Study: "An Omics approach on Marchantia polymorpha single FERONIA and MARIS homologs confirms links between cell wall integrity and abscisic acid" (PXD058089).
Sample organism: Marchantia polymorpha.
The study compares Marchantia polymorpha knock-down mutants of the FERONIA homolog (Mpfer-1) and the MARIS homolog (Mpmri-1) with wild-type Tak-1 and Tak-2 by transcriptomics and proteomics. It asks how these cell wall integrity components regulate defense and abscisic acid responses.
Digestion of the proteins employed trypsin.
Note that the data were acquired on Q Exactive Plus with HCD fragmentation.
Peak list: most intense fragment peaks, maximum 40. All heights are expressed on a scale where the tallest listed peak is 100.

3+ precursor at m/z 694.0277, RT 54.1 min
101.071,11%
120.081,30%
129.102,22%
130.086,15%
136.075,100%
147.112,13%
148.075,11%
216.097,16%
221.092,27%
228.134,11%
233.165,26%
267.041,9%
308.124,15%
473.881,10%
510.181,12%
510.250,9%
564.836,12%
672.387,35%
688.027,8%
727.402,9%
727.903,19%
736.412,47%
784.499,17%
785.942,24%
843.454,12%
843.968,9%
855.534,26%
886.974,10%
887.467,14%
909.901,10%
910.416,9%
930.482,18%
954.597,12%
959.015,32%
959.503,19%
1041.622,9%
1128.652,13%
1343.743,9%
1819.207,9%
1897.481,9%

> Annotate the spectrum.
147.112  y_1
784.499  y_7
855.534  y_8
954.597  y_9
1041.622  y_10
1128.652  y_11
564.836  y_11++
1343.743  y_13
672.387  y_13++
736.412  y_14++
785.942  y_15++
843.454  y_16++
886.974  y_17++
930.482  y_18++
959.015  y_19++
221.092  b_2
308.124  b_3
510.181  b_5
129.102  y_1-H2O
130.086  y_1-NH3
727.402  y_14-H2O++
727.903  y_14-NH3++
688.027  precursor-H2O+++
216.097  int QS
228.134  int VQ
101.071  Imm-Q
136.075  Imm-Y

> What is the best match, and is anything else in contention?
YGSSDVQSQSSVASARPLIK
Assignment confidence: 99%

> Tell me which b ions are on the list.
b2, b3 and b5.

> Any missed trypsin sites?
No, none.

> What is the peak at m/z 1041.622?
You are looking at y_10 at m/z 1041.622, which corresponds to the last 10 residues (SVASARPLIK), charge 1+.